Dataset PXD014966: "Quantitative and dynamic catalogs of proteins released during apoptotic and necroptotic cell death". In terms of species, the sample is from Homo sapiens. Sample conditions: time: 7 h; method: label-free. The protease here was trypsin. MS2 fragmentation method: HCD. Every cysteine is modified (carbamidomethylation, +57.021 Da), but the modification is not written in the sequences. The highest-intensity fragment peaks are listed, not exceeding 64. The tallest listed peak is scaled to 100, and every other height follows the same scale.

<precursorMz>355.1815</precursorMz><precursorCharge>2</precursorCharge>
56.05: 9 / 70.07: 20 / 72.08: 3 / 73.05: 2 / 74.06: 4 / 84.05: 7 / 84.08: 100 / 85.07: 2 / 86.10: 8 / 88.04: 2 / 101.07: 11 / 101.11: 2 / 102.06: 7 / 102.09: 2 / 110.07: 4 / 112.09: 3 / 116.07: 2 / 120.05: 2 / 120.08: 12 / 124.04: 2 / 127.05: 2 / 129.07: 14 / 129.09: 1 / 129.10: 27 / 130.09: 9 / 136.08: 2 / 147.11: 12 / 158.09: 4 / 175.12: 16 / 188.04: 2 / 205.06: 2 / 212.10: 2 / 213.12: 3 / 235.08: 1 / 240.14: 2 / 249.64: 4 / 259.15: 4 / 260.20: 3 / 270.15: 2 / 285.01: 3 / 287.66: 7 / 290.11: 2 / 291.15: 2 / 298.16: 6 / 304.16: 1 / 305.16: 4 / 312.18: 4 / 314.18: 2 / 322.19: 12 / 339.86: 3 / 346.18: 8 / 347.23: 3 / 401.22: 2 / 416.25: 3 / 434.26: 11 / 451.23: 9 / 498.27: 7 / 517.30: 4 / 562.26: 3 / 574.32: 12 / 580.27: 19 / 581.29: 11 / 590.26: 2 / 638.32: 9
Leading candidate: AGM[Oxidation]SSLK
Probability: 99%
Mods: oxidation on M3; Monoisotopic mass: 708.3476 Da; Explained intensity: 53%; Cleavages seen: 6 of 6; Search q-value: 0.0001; Measured neutral mass: 708.348 Da
Ions assigned:
56.05: 9 <unknown> / 70.07: 20 <unknown> / 72.08: 3 <unknown> / 73.05: 2 <unknown> / 74.06: 4 <unknown> / 84.05: 7 <unknown> / 84.08: 100 <immonium K-NH3> / 85.07: 2 <unknown> / 86.10: 8 <immonium L/I> / 88.04: 2 <unknown> / 101.07: 11 <a2> / 101.11: 2 <immonium K> / 102.06: 7 <unknown> / 102.09: 2 <unknown> / 110.07: 4 <unknown> / 112.09: 3 <unknown> / 116.07: 2 <unknown> / 120.05: 2 <unknown> / 120.08: 12 <unknown> / 124.04: 2 <unknown> / 127.05: 2 <unknown> / 129.07: 14 <b2> / 129.09: 1 <unknown> / 129.10: 27 <y1-H2O> / 130.09: 9 <y1-NH3> / 136.08: 2 <unknown> / 147.11: 12 <y1> / 158.09: 4 <unknown> / 175.12: 16 <unknown> / 188.04: 2 <unknown> / 205.06: 2 <unknown> / 212.10: 2 <b3-CH4SO> / 213.12: 3 <unknown> / 235.08: 1 <unknown> / 240.14: 2 <unknown> / 249.64: 4 <unknown> / 259.15: 4 <y5-CH4SO 2+> / 260.20: 3 <y2> / 270.15: 2 <unknown> / 285.01: 3 <unknown> / 287.66: 7 <unknown> / 290.11: 2 <unknown> / 291.15: 2 <y5 2+> / 298.16: 6 <unknown> / 304.16: 1 <unknown> / 305.16: 4 <unknown> / 312.18: 4 <unknown> / 314.18: 2 <unknown> / 322.19: 12 <unknown> / 339.86: 3 <unknown> / 346.18: 8 <precursor-H2O 2+> / 347.23: 3 <y3> / 401.22: 2 <unknown> / 416.25: 3 <y4-H2O> / 434.26: 11 <y4> / 451.23: 9 <unknown> / 498.27: 7 <unknown> / 517.30: 4 <y5-CH4SO> / 562.26: 3 <unknown> / 574.32: 12 <y6-CH4SO> / 580.27: 19 <unknown> / 581.29: 11 <unknown> / 590.26: 2 <unknown> / 638.32: 9 <y6>